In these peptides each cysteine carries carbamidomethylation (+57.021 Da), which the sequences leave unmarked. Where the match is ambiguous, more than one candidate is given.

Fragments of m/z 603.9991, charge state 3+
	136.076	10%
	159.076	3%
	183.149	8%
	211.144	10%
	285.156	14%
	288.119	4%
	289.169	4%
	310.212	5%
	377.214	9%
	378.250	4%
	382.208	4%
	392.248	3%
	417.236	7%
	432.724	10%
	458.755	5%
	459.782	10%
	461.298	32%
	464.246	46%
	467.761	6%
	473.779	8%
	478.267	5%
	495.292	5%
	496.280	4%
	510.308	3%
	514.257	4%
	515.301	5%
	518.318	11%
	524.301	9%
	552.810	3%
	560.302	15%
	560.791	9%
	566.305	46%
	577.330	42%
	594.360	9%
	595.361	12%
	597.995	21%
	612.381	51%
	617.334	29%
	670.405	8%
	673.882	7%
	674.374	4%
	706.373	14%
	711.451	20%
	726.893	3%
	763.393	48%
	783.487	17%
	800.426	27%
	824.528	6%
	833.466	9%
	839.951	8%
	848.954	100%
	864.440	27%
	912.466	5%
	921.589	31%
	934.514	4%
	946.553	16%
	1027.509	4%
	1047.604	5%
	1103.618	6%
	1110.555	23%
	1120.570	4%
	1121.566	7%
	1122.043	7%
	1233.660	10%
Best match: IPFRVGLYTGEISTTR 99%
Mods: none; Formula: C82H132N22O24; Calculated mass: 1808.9785 Da; Mass error: -1.7 ppm
Assigned peaks: 377.214 -> y3, 464.246 -> y4, 577.330 -> y5, 289.169 -> y5^2, 706.373 -> y6, 763.393 -> y7, 864.440 -> y8, 432.724 -> y8^2, 1027.509 -> y9, 514.257 -> y9^2, 726.893 -> y13^2, 800.426 -> y14^2, 848.954 -> y15^2, 566.305 -> y15^3, 211.144 -> b2, 670.405 -> b6, 783.487 -> b7, 392.248 -> b7^2, 946.553 -> b8, 473.779 -> b8^2, 1047.604 -> b9, 524.301 -> b9^2, 552.810 -> b10^2, 1233.660 -> b11, 617.334 -> b11^2, 673.882 -> b12^2, 560.302 -> y5-17, 839.951 -> y15-18^2, 515.301 -> b9-18^2, 183.149 -> a2, 597.995 -> prec-18^3, 159.076 -> internal TG, 288.119 -> internal TGE, 136.076 -> imm Y

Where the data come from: Species of origin: Homo sapiens. The proteins underwent trypsin digestion. The fragments were produced by HCD.